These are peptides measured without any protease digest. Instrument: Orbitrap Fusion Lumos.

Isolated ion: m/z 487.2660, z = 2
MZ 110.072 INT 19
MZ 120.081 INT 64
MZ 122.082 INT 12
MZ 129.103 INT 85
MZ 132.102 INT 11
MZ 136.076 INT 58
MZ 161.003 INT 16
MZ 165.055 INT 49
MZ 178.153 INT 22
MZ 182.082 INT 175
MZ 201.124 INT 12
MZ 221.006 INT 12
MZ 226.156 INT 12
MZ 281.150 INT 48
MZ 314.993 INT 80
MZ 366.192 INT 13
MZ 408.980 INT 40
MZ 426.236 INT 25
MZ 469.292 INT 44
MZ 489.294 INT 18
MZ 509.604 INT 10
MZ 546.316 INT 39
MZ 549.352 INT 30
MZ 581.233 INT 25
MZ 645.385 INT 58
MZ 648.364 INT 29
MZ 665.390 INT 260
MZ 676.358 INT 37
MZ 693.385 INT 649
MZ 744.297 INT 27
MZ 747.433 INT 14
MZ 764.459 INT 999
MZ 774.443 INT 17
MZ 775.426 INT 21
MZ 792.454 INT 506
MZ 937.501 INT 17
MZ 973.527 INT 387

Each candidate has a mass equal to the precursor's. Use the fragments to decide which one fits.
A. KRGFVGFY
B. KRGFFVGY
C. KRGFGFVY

Choice C (KRGFGFVY). b and y ions matched: 4 for A, 3 for B and 6 for C.

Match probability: 99%
Marked peaks: imm F at 120.08, imm Y at 136.08, y1 at 182.08, y2 at 281.15, b4 at 489.29, b5 at 546.32, a6 at 665.39, b6-NH3 at 676.36, b6 at 693.39, a7 at 764.46, b7-H2O at 774.44, b7-NH3 at 775.43, b7 at 792.45, p at 973.53